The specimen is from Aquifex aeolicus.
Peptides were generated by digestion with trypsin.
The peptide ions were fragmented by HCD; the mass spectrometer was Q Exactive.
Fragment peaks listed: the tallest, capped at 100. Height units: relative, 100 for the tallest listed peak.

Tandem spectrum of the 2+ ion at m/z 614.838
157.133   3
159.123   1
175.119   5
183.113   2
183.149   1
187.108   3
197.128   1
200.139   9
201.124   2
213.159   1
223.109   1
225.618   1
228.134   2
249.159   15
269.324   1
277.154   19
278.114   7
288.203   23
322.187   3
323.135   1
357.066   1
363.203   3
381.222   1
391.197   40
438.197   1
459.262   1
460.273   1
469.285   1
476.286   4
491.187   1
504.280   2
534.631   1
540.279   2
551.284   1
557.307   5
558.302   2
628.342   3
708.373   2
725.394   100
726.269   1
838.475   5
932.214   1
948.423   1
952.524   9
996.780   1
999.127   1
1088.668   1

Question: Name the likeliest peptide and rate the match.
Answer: IYNIPAPGDIR
Probability correct: 0.99

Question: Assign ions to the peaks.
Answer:
175.119: y1
288.203: y2
557.307: y5
628.342: y6
725.394: y7
363.203: y7^2
838.475: y8
952.524: y9
558.302: y10^2
277.154: b2
391.197: b3
504.280: b4
540.279: y5-NH3
708.373: y7-NH3
249.159: a2
476.286: a4
200.139: internal NI-CO
228.134: internal NI
278.114: internal YN
438.197: internal PAPGD
551.284: internal PAPGDI

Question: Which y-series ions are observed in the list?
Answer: y1, y2, y5, y6, y7, y8, y9 and y10.